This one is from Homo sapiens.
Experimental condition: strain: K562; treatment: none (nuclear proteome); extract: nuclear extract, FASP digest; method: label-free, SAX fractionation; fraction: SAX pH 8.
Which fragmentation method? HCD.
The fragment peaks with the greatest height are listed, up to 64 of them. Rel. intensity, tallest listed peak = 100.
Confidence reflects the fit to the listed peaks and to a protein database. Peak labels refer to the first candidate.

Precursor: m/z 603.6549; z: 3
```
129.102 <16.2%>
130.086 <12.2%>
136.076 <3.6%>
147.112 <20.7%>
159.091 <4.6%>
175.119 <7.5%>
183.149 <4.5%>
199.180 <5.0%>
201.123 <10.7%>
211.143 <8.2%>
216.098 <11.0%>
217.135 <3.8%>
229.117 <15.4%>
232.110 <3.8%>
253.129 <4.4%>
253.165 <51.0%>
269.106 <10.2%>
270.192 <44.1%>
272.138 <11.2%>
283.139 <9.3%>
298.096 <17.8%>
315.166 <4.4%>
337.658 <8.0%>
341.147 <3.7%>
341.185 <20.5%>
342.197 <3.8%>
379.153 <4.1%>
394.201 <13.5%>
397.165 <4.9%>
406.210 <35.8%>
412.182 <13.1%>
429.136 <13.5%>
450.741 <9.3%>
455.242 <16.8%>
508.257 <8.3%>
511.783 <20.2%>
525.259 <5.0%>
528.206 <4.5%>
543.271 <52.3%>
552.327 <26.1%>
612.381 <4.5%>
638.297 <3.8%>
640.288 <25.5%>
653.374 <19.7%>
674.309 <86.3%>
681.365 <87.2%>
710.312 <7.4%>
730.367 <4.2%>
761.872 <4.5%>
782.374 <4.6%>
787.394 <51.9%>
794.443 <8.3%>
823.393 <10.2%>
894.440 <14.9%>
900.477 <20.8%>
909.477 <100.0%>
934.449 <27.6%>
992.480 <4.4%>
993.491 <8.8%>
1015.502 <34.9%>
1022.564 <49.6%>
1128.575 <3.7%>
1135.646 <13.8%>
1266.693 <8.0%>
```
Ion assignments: 129.102 is y1-H2O; 130.086 is y1-NH3; 147.112 is y1; 175.119 is b3-H2O²⁺; 201.123 is ID-CO internal; 229.117 is ID internal; 253.165 is b2-NH3; 269.106 is MH internal; 270.192 is b2; 272.138 is y4²⁺; 283.139 is PGQ internal; 298.096 is HC(+57.02) internal; 337.658 is y5²⁺; 341.185 is b6²⁺; 394.201 is y6²⁺; 397.165 is HC(+57.02)V internal; 406.210 is y3; 412.182 is PGQE internal; 429.136 is MHC(+57.02) internal; 450.741 is y7²⁺; 455.242 is b8²⁺; 508.257 is y8²⁺; 511.783 is b9²⁺; 525.259 is y4-H2O; 528.206 is MHC(+57.02)V internal; 543.271 is y4; 552.327 is b5; 640.288 is PGQEID internal; 653.374 is a6; 674.309 is y5; 681.365 is b6; 761.872 is y13-NH3²⁺; 787.394 is y6; 794.443 is b7; 900.477 is y7; 909.477 is b8; 1015.502 is y8; 1022.564 is b9; 1135.646 is b10; 1266.693 is b11
Possible identities:
* LRPGQEIDLLMHC(+57.02)VK - 0.99
Intensity explained: 86%
Cleavages seen: 10 of 14
Protein: DNA-directed RNA polymerases I and III subunit RPAC1 (POLR1C, O15160)
Taxon: Homo sapiens
Measured neutral mass: 1807.943 Da